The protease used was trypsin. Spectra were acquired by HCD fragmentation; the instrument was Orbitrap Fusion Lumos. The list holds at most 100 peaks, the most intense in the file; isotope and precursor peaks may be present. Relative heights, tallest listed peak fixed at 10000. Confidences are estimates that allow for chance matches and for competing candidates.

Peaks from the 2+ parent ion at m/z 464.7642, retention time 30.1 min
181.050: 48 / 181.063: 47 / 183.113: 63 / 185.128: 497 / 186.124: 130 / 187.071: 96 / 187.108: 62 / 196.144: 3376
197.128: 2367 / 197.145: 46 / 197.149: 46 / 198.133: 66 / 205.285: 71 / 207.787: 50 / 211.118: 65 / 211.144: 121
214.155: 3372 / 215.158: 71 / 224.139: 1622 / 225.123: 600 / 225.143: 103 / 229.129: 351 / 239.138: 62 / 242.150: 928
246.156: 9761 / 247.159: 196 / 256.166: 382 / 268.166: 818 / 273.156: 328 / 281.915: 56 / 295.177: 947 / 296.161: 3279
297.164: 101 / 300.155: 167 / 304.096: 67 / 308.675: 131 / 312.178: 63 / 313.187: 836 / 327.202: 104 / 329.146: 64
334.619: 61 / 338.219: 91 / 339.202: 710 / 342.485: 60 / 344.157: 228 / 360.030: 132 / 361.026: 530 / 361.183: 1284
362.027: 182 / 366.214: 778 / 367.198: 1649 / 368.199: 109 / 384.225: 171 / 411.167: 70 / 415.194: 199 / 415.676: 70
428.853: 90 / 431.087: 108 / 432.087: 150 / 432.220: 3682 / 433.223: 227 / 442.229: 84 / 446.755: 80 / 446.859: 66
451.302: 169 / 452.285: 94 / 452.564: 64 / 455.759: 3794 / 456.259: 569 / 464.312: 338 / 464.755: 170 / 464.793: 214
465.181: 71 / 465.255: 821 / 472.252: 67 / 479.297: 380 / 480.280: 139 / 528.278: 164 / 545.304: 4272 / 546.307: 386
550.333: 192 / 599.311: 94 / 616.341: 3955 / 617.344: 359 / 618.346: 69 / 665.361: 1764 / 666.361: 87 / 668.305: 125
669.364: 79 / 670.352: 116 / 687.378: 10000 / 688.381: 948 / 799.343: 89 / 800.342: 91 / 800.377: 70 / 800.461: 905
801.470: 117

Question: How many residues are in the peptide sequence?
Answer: A total of 9 residues.

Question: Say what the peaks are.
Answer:
ion	m/z
y2	246.156
y3	361.183
y4	432.220
y5	545.304
y5++	273.156
y6	616.341
y6++	308.675
y7	687.378
y8	800.461
b2	242.150
b3	313.187
b4	384.225
y2-NH3	229.129
y3-NH3	344.157
y4-NH3	415.194
y5-NH3	528.278
y6-NH3	599.311
y7-H2O	669.364
y7-NH3	670.352
b2-H2O	224.139
b2-NH3	225.123
b3-H2O	295.177
b3-NH3	296.161
b4-H2O	366.214
b4-NH3	367.198
b5-H2O	479.297
b5-NH3	480.280
b6-H2O	550.333
b7-H2O	665.361
a2	214.155
prec-H2O++	455.759
int(LA)	185.128
int(AD)	187.071
int(LAA)	256.166
int(LAD)	300.155
int(AALA)	327.202
a2 isotope	215.158
b2-H2O isotope	225.143
y2 isotope	247.159
b3-NH3 isotope	297.164
b4-NH3 isotope	368.199
y4 isotope	433.223
prec-H2O++ isotope	456.259
y5 isotope	546.307
y6 isotope	617.344
y6 2nd isotope	618.346
b7-H2O isotope	666.361
y7 isotope	688.381
y8 isotope	801.470

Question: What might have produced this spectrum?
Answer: QLAALADAR
Est. probability: 0.99